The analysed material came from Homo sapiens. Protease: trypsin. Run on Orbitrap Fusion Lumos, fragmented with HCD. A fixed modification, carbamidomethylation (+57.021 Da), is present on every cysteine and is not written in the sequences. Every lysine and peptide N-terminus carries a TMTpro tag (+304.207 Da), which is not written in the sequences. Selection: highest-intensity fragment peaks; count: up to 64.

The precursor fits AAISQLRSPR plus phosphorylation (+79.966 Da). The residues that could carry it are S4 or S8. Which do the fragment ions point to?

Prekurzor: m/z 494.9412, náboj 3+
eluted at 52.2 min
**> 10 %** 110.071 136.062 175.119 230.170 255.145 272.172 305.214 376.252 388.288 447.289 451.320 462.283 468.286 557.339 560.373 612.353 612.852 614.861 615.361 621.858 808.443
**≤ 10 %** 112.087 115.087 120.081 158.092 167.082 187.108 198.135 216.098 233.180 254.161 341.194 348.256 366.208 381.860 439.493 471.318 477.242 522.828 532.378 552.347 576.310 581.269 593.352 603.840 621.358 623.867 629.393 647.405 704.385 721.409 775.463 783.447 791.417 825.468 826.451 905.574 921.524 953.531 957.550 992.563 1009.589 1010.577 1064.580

Site = S8; peptide = AAISQLRS(+79.97)PR. b7++ at 522.828, b4+ at 647.405 and b5+ at 775.463 will fit S8 but will not fit S4.

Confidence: 99%
Ion assignments: 272.172 y2+; 175.119 y1+; 447.289 b2+; 305.214 whole tag; 557.339 b8-H3PO4++; 462.283 prec-H3PO4+++; 376.252 b1+; 560.373 b3+; 255.145 y2-NH3+; 522.828 b7++; 158.092 y1-NH3+; 775.463 b5+; 341.194 y3-H3PO4+; 825.468 y7-H3PO4+; 647.405 b4+; 216.098 internal SQ; 112.087 Imm-R-NH3; 254.161 y2-H2O+; 1009.589 y9-H3PO4+; 532.378 a3+; 629.393 b4-H2O+; 348.256 a1+